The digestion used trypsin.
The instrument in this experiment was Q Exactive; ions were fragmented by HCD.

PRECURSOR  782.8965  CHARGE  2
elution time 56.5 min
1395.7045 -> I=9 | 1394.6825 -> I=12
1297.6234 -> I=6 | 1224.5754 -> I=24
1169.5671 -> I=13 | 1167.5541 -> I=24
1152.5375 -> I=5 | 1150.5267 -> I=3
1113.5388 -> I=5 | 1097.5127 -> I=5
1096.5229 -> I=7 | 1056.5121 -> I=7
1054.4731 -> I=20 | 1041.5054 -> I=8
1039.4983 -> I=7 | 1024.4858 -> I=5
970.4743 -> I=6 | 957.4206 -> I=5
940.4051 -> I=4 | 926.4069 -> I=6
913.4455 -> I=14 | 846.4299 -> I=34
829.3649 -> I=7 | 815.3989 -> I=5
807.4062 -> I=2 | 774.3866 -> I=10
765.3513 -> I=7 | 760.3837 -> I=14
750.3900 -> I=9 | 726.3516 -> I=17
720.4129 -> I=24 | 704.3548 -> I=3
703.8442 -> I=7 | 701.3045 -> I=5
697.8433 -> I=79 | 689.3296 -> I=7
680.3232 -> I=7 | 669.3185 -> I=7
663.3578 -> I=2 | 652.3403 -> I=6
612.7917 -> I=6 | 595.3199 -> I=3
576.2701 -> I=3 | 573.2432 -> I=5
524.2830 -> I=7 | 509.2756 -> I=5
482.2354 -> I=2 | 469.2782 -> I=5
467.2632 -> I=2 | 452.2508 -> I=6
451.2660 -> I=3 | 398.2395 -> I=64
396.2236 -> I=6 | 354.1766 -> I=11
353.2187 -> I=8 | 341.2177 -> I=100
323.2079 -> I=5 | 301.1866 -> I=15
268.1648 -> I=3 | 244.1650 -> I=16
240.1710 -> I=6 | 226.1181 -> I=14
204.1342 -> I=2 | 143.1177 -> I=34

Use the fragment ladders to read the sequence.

Charge 2+ and m/z 782.8965 put the neutral mass of the precursor at 1563.778 Da.

y ladder from the C-terminus, baseline water + proton = 19.018:
y2 244.1650: +225.1472 = possibly K + P
y3 341.2177: +97.0527 = P
y4 469.2782: +128.0605 = Q
y6 663.3578: +194.0796 = possibly G + H
y7 750.3900: +87.0322 = S
y8 913.4455: +163.0555 = Y
y9 1041.5054: +128.0599 = Q
y10 1169.5671: +128.0617 = Q
y11 1297.6234: +128.0563 = Q
y12 1394.6825: +97.0591 = P
From the final y ion to the whole peptide (MH+): 170.10 = L/I with the terminal +57.02

b series, read from the N-terminus, beginning at a proton (1.007):
b(n) 268.1648: +267.1575 = a gap that this step does not resolve
b(n) 396.2236: +128.0588 = Q
b(n) 524.2830: +128.0594 = Q
b(n) 652.3403: +128.0573 = Q
b(n) 815.3989: +163.0586 = Y
b(n) 1096.5229: +281.1240 = a gap that this step does not resolve
b(n) 1224.5754: +128.0525 = Q
Subtract the last b ion from the whole peptide (MH+, less water): 322.20 = a gap that this step does not resolve

These steps get as far as [+57.0215]-LPQQQYS(194.0796 Da)QP(225.1472 Da), leaving the gaps open. Leu and Ile weigh the same, so both are written L.

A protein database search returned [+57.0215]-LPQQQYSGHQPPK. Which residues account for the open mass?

The gap of 194.0796 is GH, calculated 194.080.
The gap of 225.1472 is PK, calculated 225.148.
Peptide mass: 1563.779 Da (calculated).

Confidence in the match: 0.90
Annotation:
ion	m/z
a1	143.1177
internal PQ	226.1181
a2	240.1710
y2	244.1650
b2	268.1648
y3-18	323.2079
y3	341.2177
internal PQQ	354.1766
b3	396.2236
y4-18	451.2660
y4-17	452.2508
y4	469.2782
internal PQQQ	482.2354
b4	524.2830
b10^2	612.7917
b5	652.3403
y6	663.3578
y12-17^2	689.3296
y12^2	697.8433
y7	750.3900
precursor-17^2	774.3866
b6	815.3989
y8	913.4455
y9-17	1024.4858
y9	1041.5054
b9	1096.5229
y10-17	1152.5375
y10	1169.5671
b10	1224.5754
y11	1297.6234
y12	1394.6825